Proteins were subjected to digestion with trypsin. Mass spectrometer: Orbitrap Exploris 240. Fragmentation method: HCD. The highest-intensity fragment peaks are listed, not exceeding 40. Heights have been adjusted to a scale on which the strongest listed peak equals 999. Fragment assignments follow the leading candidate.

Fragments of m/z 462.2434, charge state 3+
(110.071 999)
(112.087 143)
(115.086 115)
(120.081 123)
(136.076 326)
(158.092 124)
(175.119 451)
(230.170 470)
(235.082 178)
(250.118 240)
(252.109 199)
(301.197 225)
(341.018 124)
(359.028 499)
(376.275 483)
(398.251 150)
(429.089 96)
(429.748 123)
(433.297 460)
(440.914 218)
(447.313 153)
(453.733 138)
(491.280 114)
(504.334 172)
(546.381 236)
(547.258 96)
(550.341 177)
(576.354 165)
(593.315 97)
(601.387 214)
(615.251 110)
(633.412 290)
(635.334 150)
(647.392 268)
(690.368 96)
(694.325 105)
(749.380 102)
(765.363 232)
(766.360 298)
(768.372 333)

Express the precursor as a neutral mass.
1383.708 Da, calculated as (m/z − 1.00728) × 3.

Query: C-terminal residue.
It is lysine (K).

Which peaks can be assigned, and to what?
y1: 376.275
y2: 433.297
y3: 546.381
y4: 633.412
b2: 252.109
b5: 615.251
b2-NH3: 235.082
Imm-H: 110.071
Imm-Y: 136.076
cleaved tag: 230.170

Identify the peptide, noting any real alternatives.
1) NHAYEHSLGK[+229.1629] | 99%

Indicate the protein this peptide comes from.
Perilipin-3 (Plin3, Q9DBG5), residues 252 to 261.

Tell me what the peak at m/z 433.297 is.
That peak, m/z 433.297, is y2: the last 2 residues (GK), charge 1+.